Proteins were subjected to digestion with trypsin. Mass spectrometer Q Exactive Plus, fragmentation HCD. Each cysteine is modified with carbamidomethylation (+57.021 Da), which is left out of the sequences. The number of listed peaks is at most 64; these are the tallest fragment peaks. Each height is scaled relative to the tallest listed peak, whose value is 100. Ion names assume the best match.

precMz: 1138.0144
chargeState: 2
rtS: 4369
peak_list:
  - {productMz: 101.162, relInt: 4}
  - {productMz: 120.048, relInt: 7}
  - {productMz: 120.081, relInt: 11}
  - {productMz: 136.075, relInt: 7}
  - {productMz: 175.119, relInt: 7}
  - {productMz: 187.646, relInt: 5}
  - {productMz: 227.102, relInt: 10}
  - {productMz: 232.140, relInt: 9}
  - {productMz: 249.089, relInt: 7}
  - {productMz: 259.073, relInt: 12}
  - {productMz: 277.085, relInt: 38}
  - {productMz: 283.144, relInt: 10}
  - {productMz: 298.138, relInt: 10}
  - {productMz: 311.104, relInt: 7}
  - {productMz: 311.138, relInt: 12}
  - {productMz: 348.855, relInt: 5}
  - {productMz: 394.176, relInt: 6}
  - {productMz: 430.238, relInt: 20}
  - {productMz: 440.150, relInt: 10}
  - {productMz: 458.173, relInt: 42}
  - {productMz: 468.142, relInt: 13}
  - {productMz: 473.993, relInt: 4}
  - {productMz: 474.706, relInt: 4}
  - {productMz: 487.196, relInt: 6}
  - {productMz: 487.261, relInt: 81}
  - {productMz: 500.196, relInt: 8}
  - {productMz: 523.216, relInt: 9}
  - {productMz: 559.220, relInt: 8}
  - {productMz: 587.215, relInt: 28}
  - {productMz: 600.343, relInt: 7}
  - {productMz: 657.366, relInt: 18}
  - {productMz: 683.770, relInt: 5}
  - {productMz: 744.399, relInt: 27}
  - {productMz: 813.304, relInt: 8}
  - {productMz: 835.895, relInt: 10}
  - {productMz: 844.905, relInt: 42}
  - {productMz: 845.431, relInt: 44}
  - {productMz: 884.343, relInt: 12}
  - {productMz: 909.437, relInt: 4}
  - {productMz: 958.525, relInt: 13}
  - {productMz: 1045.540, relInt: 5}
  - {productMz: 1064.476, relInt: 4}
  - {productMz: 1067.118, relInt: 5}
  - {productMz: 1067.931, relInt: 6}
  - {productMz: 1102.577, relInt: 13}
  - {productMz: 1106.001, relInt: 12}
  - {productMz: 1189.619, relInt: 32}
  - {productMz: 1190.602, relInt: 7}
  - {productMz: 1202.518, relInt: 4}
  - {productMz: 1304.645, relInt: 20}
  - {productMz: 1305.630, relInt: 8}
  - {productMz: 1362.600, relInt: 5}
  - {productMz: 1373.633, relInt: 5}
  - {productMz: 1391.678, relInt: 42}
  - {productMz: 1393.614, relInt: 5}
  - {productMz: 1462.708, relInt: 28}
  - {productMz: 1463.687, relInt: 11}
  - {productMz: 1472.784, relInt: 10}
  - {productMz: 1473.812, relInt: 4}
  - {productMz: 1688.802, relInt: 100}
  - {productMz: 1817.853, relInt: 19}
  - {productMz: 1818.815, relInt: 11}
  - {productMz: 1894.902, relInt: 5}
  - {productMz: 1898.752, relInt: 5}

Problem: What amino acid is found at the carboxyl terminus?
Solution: R, that is, arginine.

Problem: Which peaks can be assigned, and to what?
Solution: y1 175.119 | y2 232.140 | y4 430.238 | y5 487.261 | y6 600.343 | y7 657.366 | y8 744.399 | y10 958.525 | y12 1102.577 | y13 1189.619 | y14 1304.645 | y15 1391.678 | y16 1462.708 | y18 1688.802 | y18 2+ 844.905 | y19 1817.853 | y19 2+ 909.437 | y21 2+ 1064.476 | b2 311.138 | b3 458.173 | b4 587.215 | b6 813.304 | b7 884.343 | y18-H2O 2+ 835.895 | b3-CH4SO 394.176 | b4-CH4SO 523.216 | a2 283.144 | a4 559.220 | int(EP) 227.102 | int(M[+15.9949]E-CO) 249.089 | int(M[+15.9949]E-H2O) 259.073 | int(M[+15.9949]E) 277.085 | int(PEA) 298.138 | int(YM[+15.9949]) 311.104 | int(YM[+15.9949]E) 440.150 | int(PEASD) 500.196 | F immonium 120.081 | Y immonium 136.075

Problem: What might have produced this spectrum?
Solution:
- FYM[+15.9949]EPEASDSGSLTSGIGPTGR (high, 99%)